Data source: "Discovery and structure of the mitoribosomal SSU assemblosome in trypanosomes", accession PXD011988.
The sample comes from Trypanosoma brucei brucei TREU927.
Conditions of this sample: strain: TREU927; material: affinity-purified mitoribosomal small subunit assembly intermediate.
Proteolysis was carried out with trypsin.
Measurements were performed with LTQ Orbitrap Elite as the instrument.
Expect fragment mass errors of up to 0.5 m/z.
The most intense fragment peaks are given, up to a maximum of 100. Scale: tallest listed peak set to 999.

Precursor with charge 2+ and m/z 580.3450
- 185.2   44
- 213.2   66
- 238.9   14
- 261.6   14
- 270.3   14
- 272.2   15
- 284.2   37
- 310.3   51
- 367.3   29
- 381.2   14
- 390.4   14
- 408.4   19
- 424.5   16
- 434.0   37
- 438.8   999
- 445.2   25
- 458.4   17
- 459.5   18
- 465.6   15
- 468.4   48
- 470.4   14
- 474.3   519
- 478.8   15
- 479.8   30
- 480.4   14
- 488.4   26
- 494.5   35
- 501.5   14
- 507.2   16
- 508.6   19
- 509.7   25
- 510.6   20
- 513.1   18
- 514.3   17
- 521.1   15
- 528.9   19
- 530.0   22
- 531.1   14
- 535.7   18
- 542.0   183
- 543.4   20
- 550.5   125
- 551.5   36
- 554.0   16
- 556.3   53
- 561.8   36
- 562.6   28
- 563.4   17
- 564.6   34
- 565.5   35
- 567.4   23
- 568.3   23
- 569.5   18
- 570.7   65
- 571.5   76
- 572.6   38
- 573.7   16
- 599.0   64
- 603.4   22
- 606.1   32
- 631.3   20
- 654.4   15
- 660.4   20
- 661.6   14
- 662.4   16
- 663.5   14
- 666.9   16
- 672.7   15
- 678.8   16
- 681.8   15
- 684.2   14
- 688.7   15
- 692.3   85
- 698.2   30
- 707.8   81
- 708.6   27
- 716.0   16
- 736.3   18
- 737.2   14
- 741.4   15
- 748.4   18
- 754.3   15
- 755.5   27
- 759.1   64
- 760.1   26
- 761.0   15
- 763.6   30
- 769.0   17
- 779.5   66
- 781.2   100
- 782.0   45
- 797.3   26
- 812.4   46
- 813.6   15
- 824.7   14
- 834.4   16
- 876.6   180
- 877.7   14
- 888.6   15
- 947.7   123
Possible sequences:
- LVAPPDVPVPR, 99%
PTMs: none; Formula: C54H90N14O14; Theoretical neutral mass: 1158.6761 Da; Share of listed intensity explained: 50%; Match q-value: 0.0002
Annotation: 438.8 = y(8)^2+; 474.3 = y(9)^2+; 876.6 = y(8); 550.5 = y(5)-NH3; 947.7 = y(9); 692.3 = b(7); 213.2 = b(2); 779.5 = y(7); 468.4 = y(4); 185.2 = a(2); 551.5 = y(5)-NH3 isotope; 567.4 = y(5); 877.7 = y(8) isotope